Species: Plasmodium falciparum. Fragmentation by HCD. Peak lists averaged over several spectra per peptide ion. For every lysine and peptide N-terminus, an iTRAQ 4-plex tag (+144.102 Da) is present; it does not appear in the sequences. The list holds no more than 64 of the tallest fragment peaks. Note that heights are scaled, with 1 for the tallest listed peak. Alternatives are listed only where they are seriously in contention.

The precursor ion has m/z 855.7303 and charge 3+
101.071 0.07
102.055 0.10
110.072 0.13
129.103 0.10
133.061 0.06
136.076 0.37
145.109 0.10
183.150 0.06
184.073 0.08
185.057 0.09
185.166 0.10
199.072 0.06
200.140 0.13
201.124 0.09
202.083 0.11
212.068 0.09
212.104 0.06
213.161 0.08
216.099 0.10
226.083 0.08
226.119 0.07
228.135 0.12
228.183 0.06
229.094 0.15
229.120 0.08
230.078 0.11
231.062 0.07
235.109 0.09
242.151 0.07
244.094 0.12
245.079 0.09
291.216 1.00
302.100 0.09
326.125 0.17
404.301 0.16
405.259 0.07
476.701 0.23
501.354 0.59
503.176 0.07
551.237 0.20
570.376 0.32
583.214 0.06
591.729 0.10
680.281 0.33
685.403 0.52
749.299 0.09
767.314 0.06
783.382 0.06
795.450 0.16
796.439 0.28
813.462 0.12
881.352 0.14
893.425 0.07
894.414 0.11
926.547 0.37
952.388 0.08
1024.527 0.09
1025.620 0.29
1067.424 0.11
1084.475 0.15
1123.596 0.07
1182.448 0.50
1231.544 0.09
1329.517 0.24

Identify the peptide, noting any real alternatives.
T(ph)PQESNADDFIVIQDS(ph)PIK
Assignment confidence: very strong, 99%

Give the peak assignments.
291.216 = y1+ | 404.301 = y2+ | 501.354 = y3+ | 783.382 = y5+ | 1024.527 = y7+ | 1123.596 = y8+ | 326.125 = b1+ | 551.237 = b3+ | 680.281 = b4+ | 767.314 = b5+ | 881.352 = b6+ | 952.388 = b7+ | 1067.424 = b8+ | 1182.448 = b9+ | 1329.517 = b10+ | 570.376 = y4-H3PO4+ | 685.403 = y5-H3PO4+ | 813.462 = y6-H3PO4+ | 893.425 = y6-H2O+ | 894.414 = y6-NH3+ | 926.547 = y7-H3PO4+ | 1025.620 = y8-H3PO4+ | 749.299 = b5-H2O+ | 1084.475 = b9-H3PO4+ | 1231.544 = b10-H3PO4+ | 184.073 = int SN-H2O | 185.166 = int IV-CO | 202.083 = int SN | 213.161 = int IV | 216.099 = int QD-CO | 226.119 = int PQ | 231.062 = int DD | 242.151 = int IQ | 244.094 = int QD | 302.100 = int ADD | 101.071 = imm Q | 102.055 = imm E | 145.109 = tag ion

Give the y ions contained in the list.
y1, y2, y3, y5, y7 and y8.

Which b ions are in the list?
b1, b3, b4, b5, b6, b7, b8, b9 and b10.